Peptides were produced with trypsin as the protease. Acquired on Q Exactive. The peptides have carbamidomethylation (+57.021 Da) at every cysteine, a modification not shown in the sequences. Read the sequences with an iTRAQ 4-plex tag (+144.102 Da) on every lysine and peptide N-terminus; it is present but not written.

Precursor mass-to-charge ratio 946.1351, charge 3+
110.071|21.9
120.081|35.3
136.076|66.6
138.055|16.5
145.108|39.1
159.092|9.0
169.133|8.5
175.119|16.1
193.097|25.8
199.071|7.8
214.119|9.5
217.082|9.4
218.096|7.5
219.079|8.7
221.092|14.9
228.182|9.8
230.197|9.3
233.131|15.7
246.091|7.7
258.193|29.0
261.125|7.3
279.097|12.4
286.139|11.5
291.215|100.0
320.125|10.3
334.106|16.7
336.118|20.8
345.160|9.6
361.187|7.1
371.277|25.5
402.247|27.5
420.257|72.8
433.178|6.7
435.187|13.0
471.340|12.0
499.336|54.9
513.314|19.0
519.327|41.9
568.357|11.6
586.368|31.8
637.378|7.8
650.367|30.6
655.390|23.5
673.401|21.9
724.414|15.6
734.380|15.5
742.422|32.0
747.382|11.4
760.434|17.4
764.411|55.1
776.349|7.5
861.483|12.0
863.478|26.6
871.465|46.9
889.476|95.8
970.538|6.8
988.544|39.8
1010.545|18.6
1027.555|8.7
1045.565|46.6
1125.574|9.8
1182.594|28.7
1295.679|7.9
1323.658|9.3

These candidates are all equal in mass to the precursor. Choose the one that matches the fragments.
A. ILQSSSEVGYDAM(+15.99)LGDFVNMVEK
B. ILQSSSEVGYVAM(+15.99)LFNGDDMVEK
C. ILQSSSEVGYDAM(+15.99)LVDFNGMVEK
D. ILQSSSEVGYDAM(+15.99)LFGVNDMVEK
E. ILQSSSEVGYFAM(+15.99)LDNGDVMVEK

The answer is ILQSSSEVGYDAM(+15.99)LGDFVNMVEK, option A. Number of matched b and y ions: 20 for A, 13 for B, 16 for C, 16 for D and 13 for E.

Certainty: 99%
Peaks accounted for: 120.08 [immonium F], 136.08 [immonium Y], 145.11 [tag ion], 193.10 [GY-CO internal], 199.07 [SE-H2O internal], 214.12 [VN internal], 217.08 [SE internal], 218.10 [NM-CO internal], 219.08 [AM(+15.99) internal], 221.09 [GY internal], 230.20 [a1], 233.13 [M(+15.99)L-CO internal], 246.09 [NM internal], 258.19 [b1], 261.13 [M(+15.99)L internal], 279.10 [YD internal], 286.14 [EVG internal], 291.22 [y1], 320.13 [GDF internal], 334.11 [DAM(+15.99) internal], 336.12 [GYD internal], 345.16 [VNM internal], 361.19 [FVN internal], 371.28 [b2], 402.25 [y2-H2O], 420.26 [y2], 433.18 [M(+15.99)LGD internal], 435.19 [VGYD internal], 471.34 [a3], 499.34 [b3], 519.33 [y3], 568.36 [b4-H2O], 586.37 [b4], 650.37 [y4], 655.39 [b5-H2O], 673.40 [b5], 742.42 [b6-H2O], 747.38 [y5-NH3], 760.43 [b6], 764.41 [y5], 861.48 [a7], 863.48 [y6], 871.47 [b7-H2O], 889.48 [b7], 970.54 [b8-H2O], 988.54 [b8], 1010.55 [y7], 1027.56 [b9-H2O], 1045.57 [b9], 1125.57 [y8], 1182.59 [y9], 1295.68 [y10], 1323.66 [b11]